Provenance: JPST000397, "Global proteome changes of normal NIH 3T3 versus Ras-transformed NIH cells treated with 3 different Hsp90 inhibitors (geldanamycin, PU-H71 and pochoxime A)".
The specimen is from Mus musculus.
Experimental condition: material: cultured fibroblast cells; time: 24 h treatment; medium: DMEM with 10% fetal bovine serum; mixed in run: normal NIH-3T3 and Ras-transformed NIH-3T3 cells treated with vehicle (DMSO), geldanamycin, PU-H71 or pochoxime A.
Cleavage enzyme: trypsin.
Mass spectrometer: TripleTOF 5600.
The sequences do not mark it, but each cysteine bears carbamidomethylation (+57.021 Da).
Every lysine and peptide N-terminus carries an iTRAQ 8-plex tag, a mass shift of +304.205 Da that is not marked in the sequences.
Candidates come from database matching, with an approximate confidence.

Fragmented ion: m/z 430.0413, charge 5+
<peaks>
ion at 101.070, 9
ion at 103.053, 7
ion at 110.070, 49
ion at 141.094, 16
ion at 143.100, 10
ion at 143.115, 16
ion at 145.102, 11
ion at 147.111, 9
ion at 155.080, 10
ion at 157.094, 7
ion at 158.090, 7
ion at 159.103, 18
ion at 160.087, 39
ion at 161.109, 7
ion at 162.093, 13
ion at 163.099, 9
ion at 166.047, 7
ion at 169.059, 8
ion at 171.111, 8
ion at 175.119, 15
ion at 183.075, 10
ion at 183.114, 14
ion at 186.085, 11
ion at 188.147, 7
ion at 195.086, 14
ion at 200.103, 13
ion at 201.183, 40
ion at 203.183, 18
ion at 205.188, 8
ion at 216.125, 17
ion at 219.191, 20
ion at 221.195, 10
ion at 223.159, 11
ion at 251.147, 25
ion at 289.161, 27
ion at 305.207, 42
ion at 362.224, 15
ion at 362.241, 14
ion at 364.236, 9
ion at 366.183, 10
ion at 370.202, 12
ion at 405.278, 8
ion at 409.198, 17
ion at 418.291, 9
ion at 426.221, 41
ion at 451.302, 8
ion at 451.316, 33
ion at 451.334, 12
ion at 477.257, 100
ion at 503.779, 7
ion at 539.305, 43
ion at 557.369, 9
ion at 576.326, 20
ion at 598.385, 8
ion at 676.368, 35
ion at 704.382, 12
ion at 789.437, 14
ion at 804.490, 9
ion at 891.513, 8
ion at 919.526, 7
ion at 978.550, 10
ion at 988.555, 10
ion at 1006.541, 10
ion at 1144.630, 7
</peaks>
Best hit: GDVQAQVGLGQLHLHGGR 99%
Mods: only the fixed ones; Formula: C85[13C]7H152N31[15N]O27; Calculated monoisotopic mass: 2145.1710 Da; Backbone bonds with an ion: 11 of 17; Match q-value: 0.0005; Protein match: Protein sel-1 homolog 1 (Sel1l, Q9Z2G6); Location: 367-384; Measured neutral mass: 2145.170 Da
What each peak is:
y(1) 175.12
y(3) 289.16
y(4) 426.22
y(5) 539.31
y(6) 676.37
y(7) 789.44
y(11) 1144.63
b(1) 362.24
b(2) 477.26
b(3) 576.33
b(4) 704.38
y(1)-17 158.09
y(4)-17 409.20
int. LHL 364.24
immonium Q 101.07
immonium H 110.07